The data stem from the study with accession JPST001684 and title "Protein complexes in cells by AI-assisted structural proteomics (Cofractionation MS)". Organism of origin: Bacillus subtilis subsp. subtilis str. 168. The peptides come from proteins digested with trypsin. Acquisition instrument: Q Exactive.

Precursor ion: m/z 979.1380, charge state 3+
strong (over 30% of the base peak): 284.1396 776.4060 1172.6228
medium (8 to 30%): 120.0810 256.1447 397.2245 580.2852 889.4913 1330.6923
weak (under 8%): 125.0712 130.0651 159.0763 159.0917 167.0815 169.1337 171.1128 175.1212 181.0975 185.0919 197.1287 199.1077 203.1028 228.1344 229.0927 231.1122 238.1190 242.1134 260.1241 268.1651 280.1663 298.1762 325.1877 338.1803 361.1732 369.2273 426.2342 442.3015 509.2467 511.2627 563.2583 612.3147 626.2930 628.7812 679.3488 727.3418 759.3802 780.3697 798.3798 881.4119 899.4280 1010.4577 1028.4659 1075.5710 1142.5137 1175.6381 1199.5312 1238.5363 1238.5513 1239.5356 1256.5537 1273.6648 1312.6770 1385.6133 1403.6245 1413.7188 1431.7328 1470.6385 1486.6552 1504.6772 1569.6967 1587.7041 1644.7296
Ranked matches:
1. TPVQWDATENGGFTTGTPWIPVAGNYR, high
Precursor error: -0.5 ppm
Intensity explained: 95%
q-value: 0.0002
From protein: Trehalose-6-phosphate hydrolase (treA, P39795)
Protein positions: 419-445
Organism: Bacillus subtilis
Observed mass: 2934.392 Da
Order taken from the database: T1-P2, G24-N25
Marked peaks:
* 120.0810 = imm. F
* 159.0763 = int TG
* 159.0917 = imm. W
* 169.1337 = int PV-CO
* 171.1128 = a2
* 175.1212 = y1
* 181.0975 = b2-H2O
* 185.0919 = int TT-H2O
* 197.1287 = int PV
* 199.1077 = b2
* 203.1028 = int TT
* 228.1344 = int VQ
* 229.0927 = int NGG
* 242.1134 = int TTG-H2O
* 256.1447 = int PW-CO
* 260.1241 = int TTG
* 268.1651 = int PVA
* 280.1663 = b3-H2O
* 284.1396 = int PW
* 298.1762 = b3
* 325.1877 = int PVQ
* 338.1803 = y2
* 361.1732 = int TTGT
* 397.2245 = int PWI
* 426.2342 = b4
* 509.2467 = y4
* 563.2583 = y5-NH3
* 580.2852 = y5
* 612.3147 = b5
* 626.2930 = int PVQWD
* 679.3488 = y6
* 727.3418 = b6
* 759.3802 = y7-NH3
* 776.4060 = y7
* 780.3697 = b7-H2O
* 798.3798 = b7
* 881.4119 = b8-H2O
* 889.4913 = y8
* 899.4280 = b8
* 1010.4577 = b9-H2O
* 1028.4659 = b9
* 1075.5710 = y9
* 1142.5137 = b10
* 1172.6228 = y10
* 1199.5312 = b11
* 1238.5363 = b12-H2O
* 1239.5356 = b12-NH3
* 1256.5537 = b12
* 1273.6648 = y11
* 1312.6770 = y12-H2O
* 1330.6923 = y12
* 1385.6133 = b13-H2O
* 1403.6245 = b13
* 1413.7188 = y13-H2O
* 1431.7328 = y13
* 1486.6552 = b14-H2O
* 1504.6772 = b14
* 1587.7041 = b15-H2O
* 1644.7296 = b16-H2O